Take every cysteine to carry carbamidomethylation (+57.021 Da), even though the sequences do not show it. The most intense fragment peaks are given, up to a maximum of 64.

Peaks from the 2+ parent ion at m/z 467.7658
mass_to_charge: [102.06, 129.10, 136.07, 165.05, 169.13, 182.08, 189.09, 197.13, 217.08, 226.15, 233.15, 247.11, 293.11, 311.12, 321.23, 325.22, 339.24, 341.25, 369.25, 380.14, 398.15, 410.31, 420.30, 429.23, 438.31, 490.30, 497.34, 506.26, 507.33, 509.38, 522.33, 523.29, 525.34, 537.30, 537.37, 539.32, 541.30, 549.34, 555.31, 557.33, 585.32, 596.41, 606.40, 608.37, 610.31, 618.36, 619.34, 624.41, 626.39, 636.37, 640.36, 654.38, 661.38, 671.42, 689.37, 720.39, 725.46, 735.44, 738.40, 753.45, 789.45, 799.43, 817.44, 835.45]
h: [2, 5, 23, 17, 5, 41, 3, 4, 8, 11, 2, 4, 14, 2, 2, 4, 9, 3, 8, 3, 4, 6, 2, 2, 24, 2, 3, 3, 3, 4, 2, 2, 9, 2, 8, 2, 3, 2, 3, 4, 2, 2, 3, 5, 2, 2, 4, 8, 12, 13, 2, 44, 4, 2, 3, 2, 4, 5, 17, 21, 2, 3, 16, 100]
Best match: VPKLVSEY
Match confidence: 99%
Molecular formula: C44H71N9O13 | Mass error: -0.1 ppm | Explained intensity: 77% | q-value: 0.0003 | Protein match: Alcohol dehydrogenase class-3 (ADH5, P11766) | Residues: 328-335 | Neutral mass: 933.517 Da | Stretches of unproven order: none
Peak identities: 102.06: imm. E, 136.07: imm. Y, 169.13: a2, 182.08: y1, 189.09: int. SE-28, 197.13: b2, 217.08: int. SE, 226.15: int. PK, 293.11: y2-18, 311.12: y2, 325.22: b3, 339.24: int. PKL, 341.25: int. KLV, 380.14: y3-18, 398.15: y3, 410.31: a4, 420.30: b4-18, 429.23: int. LVSE, 438.31: b4, 509.38: a5, 525.34: int. PKLVS, 537.37: b5, 596.41: a6, 606.40: b6-18, 610.31: y5, 624.41: b6, 654.38: int. PKLVSE, 720.39: y6-18, 725.46: a7, 735.44: b7-18, 738.40: y6, 753.45: b7, 817.44: y7-18, 835.45: y7

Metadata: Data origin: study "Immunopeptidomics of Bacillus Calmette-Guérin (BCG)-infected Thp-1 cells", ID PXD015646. Experimental condition: organism: Homo sapiens infected with Mycobacterium bovis BCG; strain: THP-1; material: macrophage-like cells (PMA-differentiated); treatment: infection with BCG-GFP; extract: HLA class I-bound peptides (W6/32 immunoprecipitation); fraction: pooled odd HPLC fractions. No protease was used to prepare these peptides. Instrument of acquisition: Orbitrap Fusion Lumos.